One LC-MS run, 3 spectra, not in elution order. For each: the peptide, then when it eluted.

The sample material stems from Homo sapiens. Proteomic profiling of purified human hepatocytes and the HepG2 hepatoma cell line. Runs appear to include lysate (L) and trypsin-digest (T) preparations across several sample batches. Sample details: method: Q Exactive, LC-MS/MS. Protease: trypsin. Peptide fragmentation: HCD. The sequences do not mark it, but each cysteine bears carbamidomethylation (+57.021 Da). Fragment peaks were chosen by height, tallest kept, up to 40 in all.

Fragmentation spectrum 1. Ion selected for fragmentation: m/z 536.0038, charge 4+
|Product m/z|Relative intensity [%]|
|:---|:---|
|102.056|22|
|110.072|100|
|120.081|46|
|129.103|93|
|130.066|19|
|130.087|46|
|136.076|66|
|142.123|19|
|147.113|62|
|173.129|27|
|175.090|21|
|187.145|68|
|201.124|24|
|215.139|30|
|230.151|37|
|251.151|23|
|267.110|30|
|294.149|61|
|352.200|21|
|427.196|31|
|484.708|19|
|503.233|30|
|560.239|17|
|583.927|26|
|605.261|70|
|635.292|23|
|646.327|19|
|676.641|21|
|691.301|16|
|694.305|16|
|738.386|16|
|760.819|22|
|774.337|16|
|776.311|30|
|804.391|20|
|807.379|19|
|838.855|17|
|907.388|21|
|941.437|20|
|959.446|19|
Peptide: ITIHEYDSITDSSRNDM[Oxidation]K
Certainty: 99%
Other candidates: none in contention
Interpreted peaks: 102.056 is imm(E), 110.072 is imm(H), 129.103 is y1-H2O+, 130.087 is y1-NH3+, 136.076 is imm(Y), 147.113 is y1+, 173.129 is internal SI-CO, 187.145 is a2+, 201.124 is internal SI, 215.139 is b2+, 230.151 is y2-CH4SO+, 251.151 is internal IH, 267.110 is internal HE, 294.149 is y2+, 352.200 is internal TIH, 427.196 is y7++, 484.708 is y8++, 605.261 is y15+++, 635.292 is y11++, 676.641 is y17+++, 774.337 is y13++, 838.855 is y14++, 907.388 is y15++, 941.437 is b8-H2O+, 959.446 is b8+
Retention time: 75.5 min

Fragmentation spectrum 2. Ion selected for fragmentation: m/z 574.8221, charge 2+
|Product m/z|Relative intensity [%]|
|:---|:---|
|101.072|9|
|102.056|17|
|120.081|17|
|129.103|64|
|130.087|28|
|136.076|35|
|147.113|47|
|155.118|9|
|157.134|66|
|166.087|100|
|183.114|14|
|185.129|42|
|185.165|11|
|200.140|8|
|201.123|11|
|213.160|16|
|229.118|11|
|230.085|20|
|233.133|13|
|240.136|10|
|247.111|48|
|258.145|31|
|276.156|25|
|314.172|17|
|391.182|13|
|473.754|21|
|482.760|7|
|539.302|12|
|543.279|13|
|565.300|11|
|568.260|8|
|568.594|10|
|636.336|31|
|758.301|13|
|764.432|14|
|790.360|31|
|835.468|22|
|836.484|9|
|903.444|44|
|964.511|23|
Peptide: ALEAKAAAFEK
Certainty: 99%
Other candidates: none in contention
Interpreted peaks: 102.056 is imm(E), 120.081 is imm(F), 129.103 is y1-H2O+, 130.087 is y1-NH3+, 147.113 is y1+, 157.134 is a2+, 185.129 is b2+, 200.140 is internal AK, 258.145 is y2-H2O+, 276.156 is y2+, 314.172 is b3+, 473.754 is y9-H2O++, 482.760 is y9++, 539.302 is y10++, 565.300 is y5+, 636.336 is y6+, 764.432 is y7+, 835.468 is y8+, 964.511 is y9+
Retention time: 57.5 min

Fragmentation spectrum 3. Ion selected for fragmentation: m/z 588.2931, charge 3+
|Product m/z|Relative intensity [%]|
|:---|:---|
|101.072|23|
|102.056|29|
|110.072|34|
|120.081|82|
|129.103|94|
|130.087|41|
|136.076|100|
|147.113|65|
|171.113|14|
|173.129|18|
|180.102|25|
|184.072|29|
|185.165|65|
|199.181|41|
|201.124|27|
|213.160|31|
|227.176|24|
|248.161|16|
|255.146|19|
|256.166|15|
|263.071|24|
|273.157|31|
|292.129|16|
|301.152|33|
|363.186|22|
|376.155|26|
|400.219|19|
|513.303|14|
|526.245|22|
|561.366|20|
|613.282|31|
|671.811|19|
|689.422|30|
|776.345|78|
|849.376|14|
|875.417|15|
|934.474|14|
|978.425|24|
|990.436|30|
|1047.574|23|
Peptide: GSGVVIIM[Oxidation]DVYSYSEK
Certainty: 99%
Other candidates: none in contention
Interpreted peaks: 102.056 is imm(E), 129.103 is y1-H2O+, 130.087 is y1-NH3+, 136.076 is imm(Y), 147.113 is y1+, 184.072 is b3-H2O+, 256.166 is internal GVV, 273.157 is a4+, 301.152 is b4+, 363.186 is y3+, 376.155 is internal IM[Oxidation]D, 400.219 is b5+, 513.303 is b6+, 526.245 is y4+, 613.282 is y5+, 776.345 is y6+, 875.417 is y7+, 990.436 is y8+
Retention time: 154.3 min